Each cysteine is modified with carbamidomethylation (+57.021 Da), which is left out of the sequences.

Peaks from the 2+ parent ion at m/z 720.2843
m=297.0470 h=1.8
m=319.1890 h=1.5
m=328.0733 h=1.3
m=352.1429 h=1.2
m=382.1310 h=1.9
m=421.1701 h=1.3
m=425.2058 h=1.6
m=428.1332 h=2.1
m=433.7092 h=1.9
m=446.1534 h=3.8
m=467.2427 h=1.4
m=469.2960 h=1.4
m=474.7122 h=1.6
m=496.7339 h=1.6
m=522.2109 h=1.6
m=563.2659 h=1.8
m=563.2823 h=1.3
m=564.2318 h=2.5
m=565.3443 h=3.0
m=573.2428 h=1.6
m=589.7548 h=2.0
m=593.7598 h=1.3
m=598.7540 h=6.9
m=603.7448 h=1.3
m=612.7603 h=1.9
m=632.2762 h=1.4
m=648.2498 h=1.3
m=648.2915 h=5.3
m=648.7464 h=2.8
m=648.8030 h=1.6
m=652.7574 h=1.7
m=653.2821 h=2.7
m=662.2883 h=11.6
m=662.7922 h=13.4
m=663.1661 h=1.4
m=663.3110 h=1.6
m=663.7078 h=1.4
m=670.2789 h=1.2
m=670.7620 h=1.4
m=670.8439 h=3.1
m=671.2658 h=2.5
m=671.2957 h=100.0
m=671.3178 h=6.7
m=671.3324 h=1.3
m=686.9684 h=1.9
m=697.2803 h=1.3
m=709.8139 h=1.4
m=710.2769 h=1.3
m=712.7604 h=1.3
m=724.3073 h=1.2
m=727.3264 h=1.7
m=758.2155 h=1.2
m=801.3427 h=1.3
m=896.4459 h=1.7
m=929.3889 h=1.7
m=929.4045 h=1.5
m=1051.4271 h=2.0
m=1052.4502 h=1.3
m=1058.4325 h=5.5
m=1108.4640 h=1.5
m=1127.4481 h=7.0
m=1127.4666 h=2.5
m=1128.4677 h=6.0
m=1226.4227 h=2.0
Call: DTDGGPKEEES(ph)PV
Confidence in the match: 99%
Chemical formula: C55H87N14O29P
Intensity explained: 54%
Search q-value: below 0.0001
Taxon: Homo sapiens
Neutral mass: 1438.554 Da
Order taken from the database: D1-D3, P6-K7, S11-V13
Peak annotations: 382.13: y3 +S(ph)PV, 1051.43: y9, 1108.46: y10 +G, 446.15: b5, 671.30: b7 +PK, 929.39: b9 +EE, 1058.43: b10 +E, 896.45: y8-H3PO4, 563.27: y11-H3PO4²⁺, 428.13: b5-H2O, 653.28: b7-H2O, 1127.45: b11-H3PO4, 564.23: b11-H3PO4²⁺, 612.76: b12-H3PO4²⁺, 297.05: int. ES(ph)

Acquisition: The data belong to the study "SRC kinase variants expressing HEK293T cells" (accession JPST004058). The biological source of the sample is Homo sapiens. The proteins were cleaved with trypsin.